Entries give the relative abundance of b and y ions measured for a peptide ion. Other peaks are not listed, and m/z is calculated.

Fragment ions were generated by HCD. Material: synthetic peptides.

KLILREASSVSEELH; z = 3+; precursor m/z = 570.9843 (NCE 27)
156.0768 79 y1+
242.1863 7 b2+
269.1608 21 y2+
307.6426 2 y5++
355.2704 3 b3+
357.1768 2 y6++
398.2034 5 y3+
412.7713 4 b7++
456.2873 4 b8++
499.8033 8 b9++
527.2460 4 y4+
549.3375 13 b10++
592.8535 4 b11++
614.2780 25 y5+
622.2993 5 y11++
657.3748 9 b12++
678.8413 19 y12++
721.8961 35 b13++
735.3834 99 y13++
778.4381 13 b14++
791.9254 100 y14++
800.3785 6 y7+
887.4105 3 y8+
998.5993 2 b9+

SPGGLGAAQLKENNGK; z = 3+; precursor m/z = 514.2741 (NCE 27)
147.1128 8 y1+
185.0921 15 b2+
204.1343 3 y2+
242.1135 5 b3+
299.1350 5 b4+
412.2191 5 b5+
432.2201 2 y4+
501.2724 5 y9++
536.7909 3 y10++
561.2627 5 y5+
565.3016 36 y11++
611.3148 2 b8+
621.8437 12 y12++
650.3544 22 y13++
678.8651 100 y14++
689.3577 10 y6+
727.3915 7 y15++
802.4418 5 y7+

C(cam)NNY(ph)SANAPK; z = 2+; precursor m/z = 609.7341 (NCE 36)
147.1128 17 y1+
244.1656 100 y2+
275.0808 29 b2+
315.2027 29 y3+
389.1238 8 b3+
429.2456 16 y4+
500.2827 15 y5+
587.3148 29 y6+
632.1534 6 b4+
830.3444 19 y7+
944.3873 21 y8+
1058.4303 4 y9+

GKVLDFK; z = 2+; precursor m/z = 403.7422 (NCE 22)
147.1128 8 y1+
186.1237 37 b2+
285.1921 12 b3+
294.1812 100 y2+
375.2314 5 y6++
398.2762 5 b4+
409.2082 9 y3+
513.3031 56 b5+
522.2922 25 y4+
621.3607 65 y5+
660.3715 2 b6+

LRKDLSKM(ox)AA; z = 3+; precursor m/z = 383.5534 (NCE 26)
161.0921 36 y2+
257.1608 100 b4++
308.1275 13 y3+
313.7029 32 b5++
318.6729 9 y6++
357.2189 10 b6++
398.2874 12 b3+
421.2664 38 b7++
436.2224 26 y4+
494.7841 38 b8++
513.3143 73 b4+
518.2844 17 y9++
523.2545 67 y5+
530.3026 51 b9++
636.3385 20 y6+
713.4304 13 b6+
841.5254 21 b7+

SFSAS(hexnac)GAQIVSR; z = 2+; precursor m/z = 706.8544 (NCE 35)
175.1190 51 y1+
235.1077 72 b2+
262.1510 44 y2+
322.1397 16 b3+
361.2194 27 y3+
474.3035 29 y4+
602.3621 31 y5+
673.3992 27 y6+
730.4206 100 y7+
1020.5320 12 y8+

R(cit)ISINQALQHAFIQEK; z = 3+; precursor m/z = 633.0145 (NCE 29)
147.1128 4 y1+
271.1765 6 b2+
276.1554 6 y2+
404.2140 8 y3+
436.7349 3 y7++
517.2980 3 y4+
557.3062 2 y9++
592.8248 9 y10++
656.8541 7 y11++
664.3665 9 y5+
713.8755 50 y12++
735.4036 11 y6+
770.4175 16 y13++
813.9335 100 y14++
870.4756 3 y15++
872.4625 11 y7+
1000.5211 3 y8+
1113.6051 4 y9+
1184.6422 7 y10+

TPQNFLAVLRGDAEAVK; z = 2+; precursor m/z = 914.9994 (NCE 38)
147.1128 100 y1+
199.1077 40 b2+
246.1812 52 y2+
317.2183 35 y3+
327.1663 16 b3+
441.2092 47 b4+
446.2609 8 y4+
517.2980 22 y5+
588.2776 32 b5+
656.8541 7 b12++
689.3464 9 y7+
701.3617 8 b6+
756.8939 7 b14++
845.4476 17 y8+
864.4756 20 y16++
958.5316 27 y9+
1057.6000 40 y10+
1128.6372 94 y11+
1241.7212 93 y12+
1312.7008 24 b12+
1383.7379 8 b13+
1388.7897 46 y13+
1502.8325 53 y14+
1512.7805 19 b14+
1583.8176 9 b15+
1630.8911 21 y15+

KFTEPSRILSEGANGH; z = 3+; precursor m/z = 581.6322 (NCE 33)
156.0768 100 y1+
213.0982 28 y2+
276.1707 8 b2+
327.1411 9 y3+
377.2183 1 b3+
398.1783 2 y4+
423.7271 1 b7++
455.1997 6 y5+
506.2609 2 b4+
584.2423 2 y6+
619.3178 22 y12++
671.2744 4 y7+
673.3591 2 b12++
683.8391 4 y13++
690.3457 2 b6+
708.8777 1 b13++
734.3630 17 y14++
765.8992 1 b14++
784.3584 2 y8+
794.4099 2 b15++
807.8972 11 y15++
1237.6284 2 y12+

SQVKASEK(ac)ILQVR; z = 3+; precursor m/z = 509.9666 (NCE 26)
175.1190 6 y1+
216.0979 28 b2+
258.1686 10 y4++
274.1874 10 y2+
314.7107 5 y5++
315.1663 7 b3+
399.7634 10 y6++
402.2459 34 y3+
443.2613 1 b4+
450.7429 30 b8++
464.2847 1 y7++
507.2849 5 b9++
507.8008 1 y8++
514.2984 4 b5+
515.3300 100 y4+
543.3193 1 y9++
563.8270 1 b10++
601.3304 3 b6+
607.3668 22 y10++
628.4141 53 y5+
656.9010 78 y11++
720.9303 2 y12++
730.3730 10 b7+
798.5196 7 y6+
900.4785 31 b8+
927.5622 1 y7+
1013.5626 9 b9+
1014.5942 5 y8+
1085.6313 5 y9+
1126.6466 1 b10+

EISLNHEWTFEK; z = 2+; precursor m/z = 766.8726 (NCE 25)
147.1128 31 y1+
243.1339 14 b2+
276.1554 18 y2+
330.1660 12 b3+
423.2238 16 y3+
488.7298 2 y7++
524.2715 20 y4+
545.7513 9 y8++
557.2930 3 b5+
602.2933 16 y9++
629.2986 2 b10++
645.8093 100 y10++
694.3519 10 b6+
702.3513 25 y11++
710.3508 20 y5+
823.3945 11 b7+
839.3934 21 y6+
976.4523 32 y7+
1009.4738 10 b8+
1090.4952 37 y8+
1110.5215 9 b9+
1203.5793 11 y9+
1257.5898 11 b10+
1290.6113 35 y10+
1386.6324 21 b11+

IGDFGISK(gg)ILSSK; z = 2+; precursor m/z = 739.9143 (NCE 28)
147.1128 10 y1+
171.1128 5 b2+
234.1448 12 y2+
286.1397 35 b3+
321.1768 49 y3+
433.2082 13 b4+
434.2609 29 y4+
490.2296 26 b5+
495.3031 4 y8++
523.8138 4 y9++
547.3450 12 y5+
597.3481 32 y10++
603.3137 20 b6+
654.8615 23 y11++
683.3723 50 y12++
789.4828 17 y6+
876.5149 100 y7+
932.4836 8 b8+
989.5990 24 y8+
1045.5676 15 b9+
1046.6205 73 y9+
1158.6517 20 b10+
1193.6888 17 y10+
1245.6837 4 b11+
1365.7373 11 y12+

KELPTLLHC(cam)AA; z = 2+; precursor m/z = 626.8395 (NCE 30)
161.0921 2 y2+
258.1448 17 b2+
321.1227 36 y3+
371.2289 69 b3+
441.7287 12 y8++
458.1816 66 y4+
466.7818 23 b8++
468.2816 2 b4+
498.2708 7 y9++
546.7972 44 b9++
569.3293 3 b5+
571.2657 19 y5+
582.3157 29 b10++
682.4134 12 b6+
684.3497 9 y6+
785.3975 9 y7+
795.4974 25 b7+
882.4502 100 y8+
932.5564 25 b8+
995.5342 31 y9+
1124.5769 13 y10+